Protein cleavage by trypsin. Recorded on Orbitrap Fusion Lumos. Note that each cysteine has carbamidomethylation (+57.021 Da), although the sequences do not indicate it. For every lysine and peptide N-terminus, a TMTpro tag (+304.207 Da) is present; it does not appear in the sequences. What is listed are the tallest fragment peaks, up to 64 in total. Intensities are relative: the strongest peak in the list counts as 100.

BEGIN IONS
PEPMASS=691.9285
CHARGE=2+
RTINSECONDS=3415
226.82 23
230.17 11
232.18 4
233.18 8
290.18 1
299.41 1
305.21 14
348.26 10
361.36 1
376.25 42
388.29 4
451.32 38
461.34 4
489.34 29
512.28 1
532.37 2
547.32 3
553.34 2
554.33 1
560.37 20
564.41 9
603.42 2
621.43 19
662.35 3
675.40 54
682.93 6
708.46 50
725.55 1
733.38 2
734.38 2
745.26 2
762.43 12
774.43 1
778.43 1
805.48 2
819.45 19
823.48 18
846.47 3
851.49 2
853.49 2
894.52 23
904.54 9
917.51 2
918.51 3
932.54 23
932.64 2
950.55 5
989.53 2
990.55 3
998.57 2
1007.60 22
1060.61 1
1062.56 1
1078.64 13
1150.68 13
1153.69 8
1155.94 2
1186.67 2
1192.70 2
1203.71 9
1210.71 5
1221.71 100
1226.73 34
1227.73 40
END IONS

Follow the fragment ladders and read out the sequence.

For the precursor at m/z 691.9285 in charge state 2+, the neutral mass is 1381.842 Da.

The y series is read from the C-terminus and starts from water plus a proton (19.018):
y1 451.32: +432.30 = K(+304.21)
y2 564.41: +113.09 = L/I
y3 621.43: +57.02 = G
y4 708.46: +87.03 = S
y5 823.48: +115.02 = D
y6 894.52: +71.04 = A
y7 1007.60: +113.08 = L/I
The last y ion falls 375.25 short of MH+, which corresponds to A with the terminal +304.21

The b series is read from the N-terminus and starts from a proton (1.007):
b1 376.25: +375.24 = A with the terminal +304.21
b2 489.34: +113.09 = L/I
b3 560.37: +71.03 = A
b4 675.40: +115.03 = D
b5 762.43: +87.03 = S
b6 819.45: +57.02 = G
b7 932.54: +113.09 = L/I
The whole peptide (MH+ - H2O) lies 432.30 above the last b ion, matching K(+304.21)

The matched peptide reads ALADSGLK and has a calculated mass of 1381.843 Da. The masses do not tell L from I, so that choice is not read from the ladders.

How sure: 0.99
Labelled peaks: 451.32 y1; 564.41 y2; 621.43 y3; 708.46 y4; 823.48 y5; 894.52 y6; 1007.60 y7; 376.25 b1; 489.34 b2; 560.37 b3; 675.40 b4; 762.43 b5; 819.45 b6; 932.54 b7; 603.42 y3-H2O; 348.26 a1; 461.34 a2; 532.37 a3; 904.54 a7; 682.93 prec-H2O 2+; 305.21 intact tag